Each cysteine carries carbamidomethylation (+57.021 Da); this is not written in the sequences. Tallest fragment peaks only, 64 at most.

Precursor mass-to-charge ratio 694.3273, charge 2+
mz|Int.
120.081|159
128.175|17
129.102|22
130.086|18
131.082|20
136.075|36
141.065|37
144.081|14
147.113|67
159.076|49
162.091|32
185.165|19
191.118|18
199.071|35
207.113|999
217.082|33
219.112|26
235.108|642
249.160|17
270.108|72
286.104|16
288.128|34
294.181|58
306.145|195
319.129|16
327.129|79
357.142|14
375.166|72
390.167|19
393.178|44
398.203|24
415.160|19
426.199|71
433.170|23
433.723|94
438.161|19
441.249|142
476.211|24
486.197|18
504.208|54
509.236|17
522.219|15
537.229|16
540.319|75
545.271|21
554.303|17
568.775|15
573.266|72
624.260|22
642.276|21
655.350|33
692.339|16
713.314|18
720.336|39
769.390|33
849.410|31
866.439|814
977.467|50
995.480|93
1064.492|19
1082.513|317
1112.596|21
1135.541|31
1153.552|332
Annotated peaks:
147.113: y1
294.181: y2
441.249: y3
540.319: y4
655.350: y5
769.390: y6
866.439: y7
433.723: y7^2
995.480: y8
1082.513: y9
1153.552: y10
235.108: b2
306.145: b3
393.178: b4
522.219: b5
129.102: y1-H2O
130.086: y1-NH3
849.410: y7-NH3
977.467: y8-H2O
1135.541: y10-H2O
375.166: b4-H2O
504.208: b5-H2O
207.113: a2
131.082: int AS-CO
141.065: int AS-H2O
159.076: int AS
191.118: int FA-CO
199.071: int SE-H2O
217.082: int SE
219.112: int FA
327.129: int PND
426.199: int PNDV
476.211: int NDVF
509.236: int DVFF
573.266: int PNDVF
720.336: int PNDVFF
120.081: imm F
Ranked matches:
  SFASEPNDVFFK, 0.99
PTMs: none | Elemental formula: C65H90N14O20 | Calculated monoisotopic mass: 1386.6456 Da | Matched intensity: 89% | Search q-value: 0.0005 | Specificity: one end was not made by the enzyme | Residues the ladder does not order: S1-F2

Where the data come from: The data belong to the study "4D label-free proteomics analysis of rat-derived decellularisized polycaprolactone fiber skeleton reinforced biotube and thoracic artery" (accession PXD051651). Organism(s): Rattus norvegicus. Recorded for this sample: material: decellularized polycaprolactone fiber reinforced biotube. The proteins had been digested by trypsin. Precursors were fragmented using HCD; instrument: Orbitrap Fusion.